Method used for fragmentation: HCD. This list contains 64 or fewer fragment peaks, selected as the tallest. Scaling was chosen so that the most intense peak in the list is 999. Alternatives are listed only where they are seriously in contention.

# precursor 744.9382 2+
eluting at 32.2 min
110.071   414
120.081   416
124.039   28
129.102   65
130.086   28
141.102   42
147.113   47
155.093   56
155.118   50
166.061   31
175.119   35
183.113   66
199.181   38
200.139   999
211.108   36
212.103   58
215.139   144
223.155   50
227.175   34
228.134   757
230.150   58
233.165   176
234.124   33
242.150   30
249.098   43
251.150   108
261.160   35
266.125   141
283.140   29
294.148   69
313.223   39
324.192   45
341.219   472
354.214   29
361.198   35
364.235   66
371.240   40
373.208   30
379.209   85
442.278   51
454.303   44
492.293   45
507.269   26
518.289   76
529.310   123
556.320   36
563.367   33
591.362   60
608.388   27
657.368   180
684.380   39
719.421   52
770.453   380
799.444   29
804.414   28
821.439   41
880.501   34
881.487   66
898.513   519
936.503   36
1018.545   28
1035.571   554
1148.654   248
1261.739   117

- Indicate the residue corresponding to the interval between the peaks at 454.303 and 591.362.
  Gap 137.059: histidine (H), residue mass 137.059.

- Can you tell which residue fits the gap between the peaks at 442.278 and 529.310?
  Delta = 87.032; match: serine (S) (residue mass 87.032).

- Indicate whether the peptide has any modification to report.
  No, there is none to report.

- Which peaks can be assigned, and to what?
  [(215.139, "y2"), (371.240, "y3"), (442.278, "y4"), (529.310, "y5"), (657.368, "y6"), (770.453, "y7"), (898.513, "y8"), (1035.571, "y9"), (518.289, "y9(2+)"), (1148.654, "y10"), (1261.739, "y11"), (228.134, "b2"), (341.219, "b3"), (454.303, "b4"), (591.362, "b5"), (719.421, "b6"), (354.214, "y3-17"), (880.501, "y8-18"), (881.487, "y8-17"), (1018.545, "y9-17"), (211.108, "b2-17"), (324.192, "b3-17"), (200.139, "a2"), (313.223, "a3"), (563.367, "a5"), (199.181, "internal-IL-28"), (223.155, "internal-LH-28"), (227.175, "internal-IL"), (242.150, "internal-QL"), (251.150, "internal-LH"), (266.125, "internal-HQ"), (364.235, "internal-LLH"), (379.209, "internal-LHQ"), (492.293, "internal-LLHQ"), (507.269, "internal-HQLQ"), (110.071, "imm H")]

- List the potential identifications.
  * NILLHQLQSARPV: 99%